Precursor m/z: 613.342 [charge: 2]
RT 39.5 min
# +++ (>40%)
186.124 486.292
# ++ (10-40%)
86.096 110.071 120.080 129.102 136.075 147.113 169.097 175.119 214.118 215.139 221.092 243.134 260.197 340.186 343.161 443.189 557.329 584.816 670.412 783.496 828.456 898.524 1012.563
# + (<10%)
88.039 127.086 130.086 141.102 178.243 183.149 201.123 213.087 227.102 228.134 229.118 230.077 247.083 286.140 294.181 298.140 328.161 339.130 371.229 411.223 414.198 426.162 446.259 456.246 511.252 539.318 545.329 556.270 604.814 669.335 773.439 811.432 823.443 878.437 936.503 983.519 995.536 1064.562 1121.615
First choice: NVNDIIAPELK
Certainty: 0.99
Elemental formula: C54H92N14O18; Cleavages seen: 8 of 10; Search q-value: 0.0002; Protein: Enolase (eno, A0A2A6EF08); Taxon: Prevotella intermedia; Peptide ends: one end was not made by the enzyme
Annotation: 86.096 -> L/I immonium, 88.039 -> D immonium, 129.102 -> y1-H2O, 130.086 -> y1-NH3, 141.102 -> internal AP-CO, 147.113 -> y1, 169.097 -> internal AP, 186.124 -> a2, 201.123 -> internal DI-CO, 214.118 -> b2, 215.139 -> internal EL-CO, 227.102 -> internal PE, 229.118 -> internal DI, 230.077 -> internal ND, 243.134 -> internal EL, 260.197 -> y2, 298.140 -> internal APE, 328.161 -> b3, 340.186 -> internal PEL, 343.161 -> internal NDI, 371.229 -> y3-H2O, 411.223 -> internal IAPE, 426.162 -> b4-NH3, 443.189 -> b4, 456.246 -> internal NDII, 486.292 -> y4, 539.318 -> y5-H2O, 556.270 -> b5, 557.329 -> y5, 670.412 -> y6, 783.496 -> y7, 898.524 -> y8, 995.536 -> y9-NH3, 1012.563 -> y9

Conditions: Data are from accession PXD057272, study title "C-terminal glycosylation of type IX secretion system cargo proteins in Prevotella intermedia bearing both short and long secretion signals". Sample from Prevotella intermedia ATCC 25611 = DSM 20706. Sample conditions: strain: ATCC 25611; medium: brain-heart infusion and tryptic soy broth with hemin, vitamin K and cysteine; time: 24 h growth. The protein sample was treated with trypsin for digestion. The peptides were measured on Orbitrap Fusion Lumos.